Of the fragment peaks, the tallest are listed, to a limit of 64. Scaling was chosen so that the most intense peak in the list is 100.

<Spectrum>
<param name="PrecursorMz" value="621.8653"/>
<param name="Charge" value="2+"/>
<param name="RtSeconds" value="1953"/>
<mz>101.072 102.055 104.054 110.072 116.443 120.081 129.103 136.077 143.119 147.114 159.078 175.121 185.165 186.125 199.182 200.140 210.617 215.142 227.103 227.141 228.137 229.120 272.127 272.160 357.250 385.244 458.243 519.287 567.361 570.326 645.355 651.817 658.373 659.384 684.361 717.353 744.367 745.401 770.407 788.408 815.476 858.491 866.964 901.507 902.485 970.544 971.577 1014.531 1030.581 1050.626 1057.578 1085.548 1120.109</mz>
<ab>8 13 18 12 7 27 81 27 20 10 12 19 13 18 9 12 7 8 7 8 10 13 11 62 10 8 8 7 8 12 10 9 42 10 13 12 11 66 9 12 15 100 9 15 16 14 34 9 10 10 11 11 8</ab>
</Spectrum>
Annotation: 175.121 -> y1+ +R; 658.373 -> y5+; 745.401 -> y6+ +S; 858.491 -> y7+ +L; 971.577 -> y8+ +I; 159.078 -> b2+ +TG; 272.160 -> b3+ +L; 385.244 -> b4+ +I; 567.361 -> b6-H2O+; 357.250 -> a4+
Best candidate: TGLILSPTVWR [0.99]
Molecular formula: C58H95N15O15 | Monoisotopic mass: 1241.7132 Da | Error: +2.3 ppm | Intensity explained: 38% | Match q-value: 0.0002 | From protein: 4Fe-4S ferredoxin iron-sulfur binding domain protein (DEACI_2638, A0A8S0XXX1) | Location: 223-233 | Species: Acididesulfobacillus acetoxydans | Measured neutral mass: 1241.716 Da

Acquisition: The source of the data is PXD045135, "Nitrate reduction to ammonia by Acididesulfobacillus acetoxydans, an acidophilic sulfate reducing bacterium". Sample organism: Acididesulfobacillus acetoxydans. Conditions of this sample: strain: DSM 29876; material: cells; medium: anoxic basal medium with glycerol and yeast extract; time: mid-exponential phase; treatment: nitrate as electron acceptor (20 mM nitrate). Enzyme used for proteolysis: trypsin. Acquisition details: instrument Orbitrap Exploris 480, fragmentation HCD.